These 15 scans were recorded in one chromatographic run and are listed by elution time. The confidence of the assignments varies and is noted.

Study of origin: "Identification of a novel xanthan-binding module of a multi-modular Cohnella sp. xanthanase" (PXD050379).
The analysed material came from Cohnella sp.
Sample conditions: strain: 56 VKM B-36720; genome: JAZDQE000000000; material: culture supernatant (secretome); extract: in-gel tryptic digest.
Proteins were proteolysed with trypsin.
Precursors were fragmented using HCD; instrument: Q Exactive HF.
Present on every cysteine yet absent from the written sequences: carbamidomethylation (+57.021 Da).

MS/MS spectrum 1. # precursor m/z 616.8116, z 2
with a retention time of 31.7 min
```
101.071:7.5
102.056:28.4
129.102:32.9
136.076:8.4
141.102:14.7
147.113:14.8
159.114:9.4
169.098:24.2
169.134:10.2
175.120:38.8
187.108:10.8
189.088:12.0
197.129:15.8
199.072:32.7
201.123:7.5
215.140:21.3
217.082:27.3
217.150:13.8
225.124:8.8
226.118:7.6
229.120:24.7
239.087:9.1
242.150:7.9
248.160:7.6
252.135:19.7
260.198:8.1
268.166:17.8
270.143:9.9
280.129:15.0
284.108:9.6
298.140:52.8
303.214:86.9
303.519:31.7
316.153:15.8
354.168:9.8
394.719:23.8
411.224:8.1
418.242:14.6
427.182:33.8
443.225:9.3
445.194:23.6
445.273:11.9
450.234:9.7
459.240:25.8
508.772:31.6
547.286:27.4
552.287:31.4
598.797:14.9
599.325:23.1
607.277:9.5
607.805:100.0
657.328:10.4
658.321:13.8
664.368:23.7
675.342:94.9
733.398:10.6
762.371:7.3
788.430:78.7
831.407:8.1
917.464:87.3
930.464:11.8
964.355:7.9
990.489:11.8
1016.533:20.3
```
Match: ESVEIQEDKR (firm)
Interpreted peaks:
m/z 175.120: y1
m/z 303.214: y2
m/z 418.242: y3
m/z 547.286: y4
m/z 675.342: y5
m/z 788.430: y6
m/z 394.719: y6^2+
m/z 917.464: y7
m/z 459.240: y7^2+
m/z 1016.533: y8
m/z 508.772: y8^2+
m/z 552.287: y9^2+
m/z 217.082: b2
m/z 316.153: b3
m/z 445.194: b4
m/z 657.328: y5-H2O
m/z 658.321: y5-NH3
m/z 450.234: y7-H2O^2+
m/z 199.072: b2-H2O
m/z 298.140: b3-H2O
m/z 427.182: b4-H2O
m/z 102.056: a1
m/z 189.088: a2
m/z 607.805: p-H2O^2+
m/z 159.114: int(SV-CO)
m/z 169.098: int(SV-H2O)
m/z 187.108: int(SV)
m/z 201.123: int(VE-CO)
m/z 229.120: int(VE)
m/z 242.150: int(IQ)
m/z 101.071: immonium Q

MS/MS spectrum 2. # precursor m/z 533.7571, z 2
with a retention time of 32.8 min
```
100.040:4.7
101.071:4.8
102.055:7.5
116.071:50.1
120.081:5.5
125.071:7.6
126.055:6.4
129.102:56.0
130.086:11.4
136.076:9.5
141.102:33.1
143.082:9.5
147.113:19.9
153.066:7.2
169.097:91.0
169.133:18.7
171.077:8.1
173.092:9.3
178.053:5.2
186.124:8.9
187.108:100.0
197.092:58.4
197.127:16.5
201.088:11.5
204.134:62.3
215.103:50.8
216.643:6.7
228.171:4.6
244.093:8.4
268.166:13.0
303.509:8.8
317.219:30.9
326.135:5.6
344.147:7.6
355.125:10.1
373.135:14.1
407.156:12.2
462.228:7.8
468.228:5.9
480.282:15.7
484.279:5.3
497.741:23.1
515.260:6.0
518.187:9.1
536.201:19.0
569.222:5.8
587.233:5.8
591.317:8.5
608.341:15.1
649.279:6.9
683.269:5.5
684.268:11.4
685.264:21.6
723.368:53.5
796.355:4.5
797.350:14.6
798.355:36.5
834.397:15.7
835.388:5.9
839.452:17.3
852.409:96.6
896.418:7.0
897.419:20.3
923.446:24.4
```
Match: [Acetyl]-TAEDQYIGK (fair)
Interpreted peaks:
m/z 147.113: y1
m/z 204.134: y2
m/z 317.219: y3
m/z 480.282: y4
m/z 608.341: y5
m/z 723.368: y6
m/z 852.409: y7
m/z 923.446: y8
m/z 462.228: y8^2+
m/z 215.103: b2
m/z 344.147: b3
m/z 587.233: b5
m/z 129.102: y1-H2O
m/z 130.086: y1-NH3
m/z 186.124: y2-H2O
m/z 591.317: y5-NH3
m/z 834.397: y7-H2O
m/z 835.388: y7-NH3
m/z 197.092: b2-H2O
m/z 326.135: b3-H2O
m/z 569.222: b5-H2O
m/z 116.071: a1
m/z 187.108: a2
m/z 173.092: int(AE-CO)
m/z 201.088: int(AE)
m/z 244.093: int(DQ)
m/z 355.125: int(EDQ-H2O)
m/z 373.135: int(EDQ)
m/z 407.156: int(DQY)
m/z 536.201: int(EDQY)
m/z 101.071: immonium Q
m/z 102.055: immonium E
m/z 136.076: immonium Y

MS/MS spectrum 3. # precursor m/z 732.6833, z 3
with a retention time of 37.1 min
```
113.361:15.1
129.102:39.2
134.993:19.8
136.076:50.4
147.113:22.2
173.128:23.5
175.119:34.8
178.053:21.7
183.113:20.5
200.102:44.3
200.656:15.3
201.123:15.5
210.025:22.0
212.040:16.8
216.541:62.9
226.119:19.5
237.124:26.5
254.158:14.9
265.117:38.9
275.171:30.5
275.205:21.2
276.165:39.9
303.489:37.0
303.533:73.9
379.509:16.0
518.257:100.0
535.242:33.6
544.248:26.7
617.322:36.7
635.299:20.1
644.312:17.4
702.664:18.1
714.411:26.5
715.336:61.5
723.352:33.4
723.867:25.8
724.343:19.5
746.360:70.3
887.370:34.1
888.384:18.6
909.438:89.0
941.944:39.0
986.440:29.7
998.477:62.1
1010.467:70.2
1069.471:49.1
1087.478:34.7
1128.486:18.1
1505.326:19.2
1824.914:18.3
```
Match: no confident match

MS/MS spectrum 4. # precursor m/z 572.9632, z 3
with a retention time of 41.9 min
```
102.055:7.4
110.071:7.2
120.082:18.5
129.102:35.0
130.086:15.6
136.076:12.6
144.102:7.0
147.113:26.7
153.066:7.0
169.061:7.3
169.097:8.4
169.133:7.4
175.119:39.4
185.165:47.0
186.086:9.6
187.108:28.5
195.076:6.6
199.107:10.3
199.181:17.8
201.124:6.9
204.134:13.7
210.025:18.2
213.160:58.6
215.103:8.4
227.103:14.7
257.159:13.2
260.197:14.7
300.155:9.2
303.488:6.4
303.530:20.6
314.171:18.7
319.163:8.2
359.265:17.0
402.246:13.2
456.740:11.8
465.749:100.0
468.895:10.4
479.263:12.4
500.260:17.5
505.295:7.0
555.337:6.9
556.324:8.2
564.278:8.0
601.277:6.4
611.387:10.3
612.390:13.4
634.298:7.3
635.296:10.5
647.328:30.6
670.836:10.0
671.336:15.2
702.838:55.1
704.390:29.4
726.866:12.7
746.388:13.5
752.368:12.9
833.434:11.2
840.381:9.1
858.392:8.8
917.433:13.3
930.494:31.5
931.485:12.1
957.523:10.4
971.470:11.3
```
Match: VLVPM[Oxidation]EEELVNKDGK isolated at M+1 (tentative); or VLVPM[Oxidation]EEEIVNKDGK isolated at M+1 (speculative)
Interpreted peaks (top candidate):
m/z 147.113: y1
m/z 204.134: y2
m/z 319.163: y3
m/z 702.838: y12^2+
m/z 468.895: y12^3+
m/z 752.368: y13^2+
m/z 213.160: b2
m/z 556.324: b5
m/z 129.102: y1-H2O
m/z 130.086: y1-NH3
m/z 187.108: y2-NH3
m/z 670.836: y12-CH4SO^2+
m/z 185.165: a2
m/z 102.055: immonium E
m/z 671.336: y12-CH4SO^2+ isotope

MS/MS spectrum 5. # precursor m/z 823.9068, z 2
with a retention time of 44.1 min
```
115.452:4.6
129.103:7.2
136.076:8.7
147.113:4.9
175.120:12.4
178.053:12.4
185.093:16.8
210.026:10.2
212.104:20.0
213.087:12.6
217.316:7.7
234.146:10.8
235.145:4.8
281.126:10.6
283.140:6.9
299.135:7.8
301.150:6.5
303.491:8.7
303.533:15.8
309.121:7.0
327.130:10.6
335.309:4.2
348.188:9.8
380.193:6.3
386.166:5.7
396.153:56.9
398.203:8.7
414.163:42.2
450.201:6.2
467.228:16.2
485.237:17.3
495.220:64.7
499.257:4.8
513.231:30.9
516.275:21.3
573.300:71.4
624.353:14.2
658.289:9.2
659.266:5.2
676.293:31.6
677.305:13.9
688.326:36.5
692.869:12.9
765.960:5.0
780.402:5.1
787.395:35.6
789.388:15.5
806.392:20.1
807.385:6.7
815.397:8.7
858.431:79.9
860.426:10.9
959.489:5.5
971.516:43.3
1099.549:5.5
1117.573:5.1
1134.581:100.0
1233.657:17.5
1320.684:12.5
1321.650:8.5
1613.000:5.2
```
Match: unidentified

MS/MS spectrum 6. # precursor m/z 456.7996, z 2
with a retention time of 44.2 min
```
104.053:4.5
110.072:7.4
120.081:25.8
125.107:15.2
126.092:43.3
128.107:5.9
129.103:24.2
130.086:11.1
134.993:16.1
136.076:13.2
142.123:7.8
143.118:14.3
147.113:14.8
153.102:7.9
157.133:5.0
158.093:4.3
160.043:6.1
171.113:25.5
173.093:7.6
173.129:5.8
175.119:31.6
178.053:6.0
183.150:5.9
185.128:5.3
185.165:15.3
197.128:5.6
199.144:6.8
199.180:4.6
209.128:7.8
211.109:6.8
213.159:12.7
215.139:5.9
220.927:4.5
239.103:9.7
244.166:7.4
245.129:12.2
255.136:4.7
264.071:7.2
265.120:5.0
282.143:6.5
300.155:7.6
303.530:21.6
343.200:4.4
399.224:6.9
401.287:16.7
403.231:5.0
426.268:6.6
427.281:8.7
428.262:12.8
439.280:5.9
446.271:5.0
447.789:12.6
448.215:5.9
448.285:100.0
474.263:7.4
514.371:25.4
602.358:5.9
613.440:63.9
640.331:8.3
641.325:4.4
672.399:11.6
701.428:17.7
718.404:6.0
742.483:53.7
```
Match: [Acetyl]-KEVIILR (good)
Interpreted peaks:
m/z 175.119: y1
m/z 401.287: y3
m/z 514.371: y4
m/z 613.440: y5
m/z 742.483: y6
m/z 171.113: b1
m/z 300.155: b2
m/z 399.224: b3
m/z 158.093: y1-NH3
m/z 282.143: b2-H2O
m/z 143.118: a1
m/z 447.789: p-H2O^2+
m/z 448.285: p-NH3^2+
m/z 185.165: int(VI-CO)
m/z 213.159: int(VI)

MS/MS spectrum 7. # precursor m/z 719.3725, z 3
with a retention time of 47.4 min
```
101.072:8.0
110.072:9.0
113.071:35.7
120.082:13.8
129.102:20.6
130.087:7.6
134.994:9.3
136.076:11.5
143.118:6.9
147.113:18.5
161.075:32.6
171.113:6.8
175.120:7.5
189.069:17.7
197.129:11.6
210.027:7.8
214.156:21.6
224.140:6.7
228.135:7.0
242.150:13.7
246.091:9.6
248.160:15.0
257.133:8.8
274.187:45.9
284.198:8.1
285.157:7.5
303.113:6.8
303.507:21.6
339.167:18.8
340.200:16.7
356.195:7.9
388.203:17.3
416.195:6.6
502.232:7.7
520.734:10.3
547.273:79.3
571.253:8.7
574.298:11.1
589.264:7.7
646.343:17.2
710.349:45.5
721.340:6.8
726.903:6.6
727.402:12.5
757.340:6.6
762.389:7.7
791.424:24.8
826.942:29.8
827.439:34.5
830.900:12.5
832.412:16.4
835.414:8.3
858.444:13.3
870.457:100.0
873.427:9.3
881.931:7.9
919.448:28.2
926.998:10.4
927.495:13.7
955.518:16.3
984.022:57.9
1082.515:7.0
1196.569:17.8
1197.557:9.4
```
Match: GMGGLSAEERPVIGQVANDVR isolated at M+1 (firm)
Interpreted peaks:
m/z 175.120: y1
m/z 274.187: y2
m/z 574.298: y5
m/z 858.444: y8
m/z 726.903: y13^2+
m/z 791.424: y14^2+
m/z 826.942: y15^2+
m/z 870.457: y16^2+
m/z 926.998: y17^2+
m/z 955.518: y18^2+
m/z 984.022: y19^2+
m/z 189.069: b2
m/z 246.091: b3
m/z 303.113: b4
m/z 416.195: b5
m/z 161.075: a2
m/z 388.203: a5
m/z 228.135: int(GGL)
m/z 285.157: int(GQV)
m/z 356.195: int(GQVA)
m/z 101.072: immonium Q
m/z 727.402: y13^2+ isotope
m/z 827.439: y15^2+ isotope
m/z 927.495: y17^2+ isotope

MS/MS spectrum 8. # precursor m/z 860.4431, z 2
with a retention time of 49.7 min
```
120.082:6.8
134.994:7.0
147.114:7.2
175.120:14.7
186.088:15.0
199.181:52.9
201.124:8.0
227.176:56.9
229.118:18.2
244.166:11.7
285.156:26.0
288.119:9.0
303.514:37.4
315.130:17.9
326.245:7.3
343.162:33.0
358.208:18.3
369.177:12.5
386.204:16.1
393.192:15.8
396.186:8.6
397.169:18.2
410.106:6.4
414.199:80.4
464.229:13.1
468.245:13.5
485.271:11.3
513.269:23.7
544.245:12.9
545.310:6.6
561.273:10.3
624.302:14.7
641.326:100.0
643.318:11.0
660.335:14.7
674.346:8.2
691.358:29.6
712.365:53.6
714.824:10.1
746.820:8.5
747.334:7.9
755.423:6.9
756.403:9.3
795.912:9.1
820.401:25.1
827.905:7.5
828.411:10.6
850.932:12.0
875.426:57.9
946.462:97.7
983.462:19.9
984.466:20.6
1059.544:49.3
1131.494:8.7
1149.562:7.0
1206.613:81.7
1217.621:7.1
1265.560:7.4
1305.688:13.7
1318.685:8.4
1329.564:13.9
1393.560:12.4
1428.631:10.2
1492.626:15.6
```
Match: VENAVFIAYAPANDPK isolated at M+1 (good)
Interpreted peaks:
m/z 147.114: y1
m/z 244.166: y2
m/z 641.326: y6
m/z 712.365: y7
m/z 875.426: y8
m/z 946.462: y9
m/z 1059.544: y10
m/z 1206.613: y11
m/z 1305.688: y12
m/z 229.118: b2
m/z 343.162: b3
m/z 414.199: b4
m/z 513.269: b5
m/z 660.335: b6
m/z 624.302: y6-NH3
m/z 396.186: b4-H2O
m/z 397.169: b4-NH3
m/z 643.318: b6-NH3
m/z 756.403: b7-NH3
m/z 201.124: a2
m/z 386.204: a4
m/z 485.271: a5
m/z 850.932: p-H2O^2+
m/z 186.088: int(NA)
m/z 285.156: int(NAV)
m/z 315.130: int(ENA)
m/z 120.082: immonium F

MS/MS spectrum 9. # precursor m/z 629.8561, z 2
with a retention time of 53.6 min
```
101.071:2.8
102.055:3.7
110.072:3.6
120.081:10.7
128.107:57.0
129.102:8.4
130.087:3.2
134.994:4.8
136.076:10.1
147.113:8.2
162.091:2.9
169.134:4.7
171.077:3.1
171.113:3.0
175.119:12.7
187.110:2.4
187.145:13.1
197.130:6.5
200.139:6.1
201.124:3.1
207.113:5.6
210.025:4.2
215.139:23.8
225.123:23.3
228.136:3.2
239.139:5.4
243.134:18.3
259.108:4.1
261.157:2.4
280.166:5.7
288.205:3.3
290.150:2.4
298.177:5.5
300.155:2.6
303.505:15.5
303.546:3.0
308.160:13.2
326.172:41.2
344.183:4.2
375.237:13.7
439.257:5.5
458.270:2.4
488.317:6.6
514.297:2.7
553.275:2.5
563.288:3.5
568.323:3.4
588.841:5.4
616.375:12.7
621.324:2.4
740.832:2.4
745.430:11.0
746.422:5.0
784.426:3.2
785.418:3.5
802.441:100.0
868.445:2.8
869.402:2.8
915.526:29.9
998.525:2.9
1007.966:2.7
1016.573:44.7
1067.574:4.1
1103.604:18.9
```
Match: [Acetyl]-ISTIGEQISIR (good)
Interpreted peaks:
m/z 175.119: y1
m/z 288.205: y2
m/z 375.237: y3
m/z 488.317: y4
m/z 616.375: y5
m/z 745.430: y6
m/z 802.441: y7
m/z 915.526: y8
m/z 458.270: y8^2+
m/z 1016.573: y9
m/z 1103.604: y10
m/z 243.134: b2
m/z 344.183: b3
m/z 514.297: b5
m/z 784.426: y7-H2O
m/z 785.418: y7-NH3
m/z 225.123: b2-H2O
m/z 326.172: b3-H2O
m/z 439.257: b4-H2O
m/z 1067.574: b10-NH3
m/z 128.107: a1
m/z 215.139: a2
m/z 171.113: int(IG)
m/z 201.124: int(IS)
m/z 300.155: int(IGE)
m/z 101.071: immonium Q
m/z 102.055: immonium E

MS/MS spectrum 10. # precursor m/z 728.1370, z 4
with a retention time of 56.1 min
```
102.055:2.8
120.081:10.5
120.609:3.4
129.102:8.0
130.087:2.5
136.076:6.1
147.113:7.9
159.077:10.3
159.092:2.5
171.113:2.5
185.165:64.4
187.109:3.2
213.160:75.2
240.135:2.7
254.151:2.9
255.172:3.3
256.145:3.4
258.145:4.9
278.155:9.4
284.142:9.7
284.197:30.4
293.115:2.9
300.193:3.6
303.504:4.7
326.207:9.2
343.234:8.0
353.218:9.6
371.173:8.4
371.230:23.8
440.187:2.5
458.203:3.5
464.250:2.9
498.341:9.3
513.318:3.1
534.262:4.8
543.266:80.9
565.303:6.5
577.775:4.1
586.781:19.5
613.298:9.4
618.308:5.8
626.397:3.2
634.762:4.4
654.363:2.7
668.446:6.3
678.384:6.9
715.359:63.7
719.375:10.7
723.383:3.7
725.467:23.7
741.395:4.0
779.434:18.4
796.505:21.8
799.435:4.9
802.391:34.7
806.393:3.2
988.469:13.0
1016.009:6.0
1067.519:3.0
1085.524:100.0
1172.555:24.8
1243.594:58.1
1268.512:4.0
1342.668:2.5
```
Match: KVWVIGVDKDQSIEFGNDVTLTSMVK isolated at M+1 (good)
Interpreted peaks:
m/z 147.113: y1
m/z 464.250: y4
m/z 565.303: y5
m/z 678.384: y6
m/z 779.434: y7
m/z 513.318: b4
m/z 626.397: b5
m/z 799.435: b14^2+
m/z 1016.009: b18^2+
m/z 129.102: y1-H2O
m/z 130.087: y1-NH3
m/z 723.383: p-H2O^4+
m/z 102.055: immonium E
m/z 120.081: immonium F
m/z 159.092: immonium W

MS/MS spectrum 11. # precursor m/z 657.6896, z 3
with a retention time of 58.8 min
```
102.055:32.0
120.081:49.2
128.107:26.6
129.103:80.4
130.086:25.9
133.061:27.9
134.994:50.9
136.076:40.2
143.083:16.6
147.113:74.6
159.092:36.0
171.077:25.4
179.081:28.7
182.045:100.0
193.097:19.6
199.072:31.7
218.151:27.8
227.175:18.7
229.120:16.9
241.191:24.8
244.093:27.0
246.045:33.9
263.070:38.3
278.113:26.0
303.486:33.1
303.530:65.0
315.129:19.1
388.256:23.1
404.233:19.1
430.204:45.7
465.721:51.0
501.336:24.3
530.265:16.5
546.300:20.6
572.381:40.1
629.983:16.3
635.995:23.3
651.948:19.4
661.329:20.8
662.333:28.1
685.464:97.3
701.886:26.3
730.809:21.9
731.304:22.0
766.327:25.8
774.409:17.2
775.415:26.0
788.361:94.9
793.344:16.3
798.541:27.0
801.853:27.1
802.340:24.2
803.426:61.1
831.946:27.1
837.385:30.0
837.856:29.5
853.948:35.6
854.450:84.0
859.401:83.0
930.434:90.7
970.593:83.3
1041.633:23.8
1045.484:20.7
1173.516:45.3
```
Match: RVEME[Methyl]EAAAGDIIAIAGIK (speculative); or RVE[Methyl]MEEAAAGDIIAIAGIK (speculative); or RVEMEE[Methyl]AAAGDIIAIAGIK (speculative); or R[Methyl]VEMEEAAAGDIIAIAGIK (speculative)
Interpreted peaks (top candidate):
m/z 147.113: y1
m/z 388.256: y4
m/z 501.336: y5
m/z 572.381: y6
m/z 685.464: y7
m/z 798.541: y8
m/z 970.593: y10
m/z 1041.633: y11
m/z 788.361: b6
m/z 859.401: b7
m/z 430.204: b7^2+
m/z 930.434: b8
m/z 465.721: b8^2+
m/z 1173.516: b11
m/z 129.103: y1-H2O
m/z 130.086: y1-NH3
m/z 244.093: int(AGD)
m/z 315.129: int(AAGD)
m/z 102.055: immonium E

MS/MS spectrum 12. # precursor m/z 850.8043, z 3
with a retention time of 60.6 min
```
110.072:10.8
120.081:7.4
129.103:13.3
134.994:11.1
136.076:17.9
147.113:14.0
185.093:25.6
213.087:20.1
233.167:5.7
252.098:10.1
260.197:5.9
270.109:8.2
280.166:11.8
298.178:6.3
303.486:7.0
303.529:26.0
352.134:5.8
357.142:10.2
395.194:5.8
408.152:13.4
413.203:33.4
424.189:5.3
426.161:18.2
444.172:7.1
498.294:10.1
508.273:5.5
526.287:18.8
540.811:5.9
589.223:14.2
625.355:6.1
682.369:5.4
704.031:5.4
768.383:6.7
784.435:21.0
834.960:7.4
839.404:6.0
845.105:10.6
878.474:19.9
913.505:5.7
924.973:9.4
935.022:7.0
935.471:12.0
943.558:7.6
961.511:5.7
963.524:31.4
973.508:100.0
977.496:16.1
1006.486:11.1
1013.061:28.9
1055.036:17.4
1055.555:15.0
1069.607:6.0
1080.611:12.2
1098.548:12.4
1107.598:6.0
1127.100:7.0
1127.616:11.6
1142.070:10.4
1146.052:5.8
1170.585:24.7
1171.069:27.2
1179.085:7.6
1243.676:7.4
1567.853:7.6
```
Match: PSIDIVGISTPNLYHSEIAIAALR (firm)
Interpreted peaks:
m/z 943.558: y9
m/z 540.811: y10^2+
m/z 1243.676: y11
m/z 1567.853: y14
m/z 784.435: y14^2+
m/z 834.960: y15^2+
m/z 878.474: y16^2+
m/z 935.022: y17^2+
m/z 963.524: y18^2+
m/z 1013.061: y19^2+
m/z 1069.607: y20^2+
m/z 1127.100: y21^2+
m/z 185.093: b2
m/z 298.178: b3
m/z 413.203: b4
m/z 526.287: b5
m/z 625.355: b6
m/z 682.369: b7
m/z 1080.611: b11
m/z 280.166: b3-H2O
m/z 395.194: b4-H2O
m/z 508.273: b5-H2O
m/z 498.294: a5
m/z 110.072: immonium H
m/z 136.076: immonium Y

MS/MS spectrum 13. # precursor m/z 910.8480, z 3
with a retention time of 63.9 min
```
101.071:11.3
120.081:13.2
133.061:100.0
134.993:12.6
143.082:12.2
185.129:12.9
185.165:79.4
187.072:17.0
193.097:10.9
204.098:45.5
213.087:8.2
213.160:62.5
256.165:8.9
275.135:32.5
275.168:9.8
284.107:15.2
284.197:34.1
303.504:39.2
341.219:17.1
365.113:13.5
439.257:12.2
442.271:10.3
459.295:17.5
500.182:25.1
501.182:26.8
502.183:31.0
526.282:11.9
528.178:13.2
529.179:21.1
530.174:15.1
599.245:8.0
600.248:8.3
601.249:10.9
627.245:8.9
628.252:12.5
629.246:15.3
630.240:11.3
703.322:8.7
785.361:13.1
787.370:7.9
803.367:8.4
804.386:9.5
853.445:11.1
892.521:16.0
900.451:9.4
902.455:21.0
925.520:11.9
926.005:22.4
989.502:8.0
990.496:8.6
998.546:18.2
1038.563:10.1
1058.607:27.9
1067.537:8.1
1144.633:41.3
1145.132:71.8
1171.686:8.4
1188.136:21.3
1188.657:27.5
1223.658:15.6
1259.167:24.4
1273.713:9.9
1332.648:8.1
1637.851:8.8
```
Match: VLGATPDLIIVSNYFKPEVVDALQK isolated at M+1 (good)
Interpreted peaks:
m/z 275.168: y2
m/z 459.295: y4
m/z 998.546: y9
m/z 1273.713: y11
m/z 1637.851: y14
m/z 925.520: y16^2+
m/z 1144.633: y20^2+
m/z 1259.167: y23^2+
m/z 213.160: b2
m/z 341.219: b4
m/z 442.271: b5
m/z 185.165: a2
m/z 439.257: int(PDLI)
m/z 101.071: immonium Q
m/z 120.081: immonium F
m/z 1145.132: y20^2+ isotope

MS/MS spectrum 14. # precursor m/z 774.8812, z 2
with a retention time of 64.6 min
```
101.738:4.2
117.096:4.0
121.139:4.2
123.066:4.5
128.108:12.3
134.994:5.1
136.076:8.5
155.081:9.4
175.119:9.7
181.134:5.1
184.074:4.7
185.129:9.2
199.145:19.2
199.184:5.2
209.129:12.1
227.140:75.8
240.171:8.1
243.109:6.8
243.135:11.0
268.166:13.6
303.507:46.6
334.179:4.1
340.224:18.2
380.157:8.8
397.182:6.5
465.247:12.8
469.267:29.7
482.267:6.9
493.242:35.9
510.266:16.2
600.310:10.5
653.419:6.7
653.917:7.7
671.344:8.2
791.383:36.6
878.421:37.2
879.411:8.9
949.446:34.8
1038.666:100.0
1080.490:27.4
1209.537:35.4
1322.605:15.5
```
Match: [Acetyl]-LAIEMASPFGWER (fair)
Interpreted peaks:
m/z 175.119: y1
m/z 791.383: y6
m/z 878.421: y7
m/z 949.446: y8
m/z 1080.490: y9
m/z 1209.537: y10
m/z 1322.605: y11
m/z 227.140: b2
m/z 340.224: b3
m/z 469.267: b4
m/z 600.310: b5
m/z 671.344: b6
m/z 209.129: b2-H2O
m/z 128.108: a1
m/z 199.145: a2
m/z 185.129: int(AI)
m/z 243.135: int(IE)

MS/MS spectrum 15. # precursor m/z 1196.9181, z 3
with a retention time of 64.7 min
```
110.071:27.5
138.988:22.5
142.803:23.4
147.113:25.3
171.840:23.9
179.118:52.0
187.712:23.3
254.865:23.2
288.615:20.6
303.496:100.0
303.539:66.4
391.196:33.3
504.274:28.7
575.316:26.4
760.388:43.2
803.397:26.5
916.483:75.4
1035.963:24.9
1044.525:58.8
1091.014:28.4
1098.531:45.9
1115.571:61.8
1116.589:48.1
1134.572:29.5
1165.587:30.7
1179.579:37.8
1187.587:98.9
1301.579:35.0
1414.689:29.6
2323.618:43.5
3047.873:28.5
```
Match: AKYGFDSTTCAVLTSLNEQSADIAQGVNAAIESR isolated at M+1 (good)
Interpreted peaks:
m/z 391.196: y3
m/z 504.274: y4
m/z 575.316: y5
m/z 760.388: y7
m/z 916.483: y9
m/z 1044.525: y10
m/z 1115.571: y11
m/z 1301.579: b12
m/z 1414.689: b13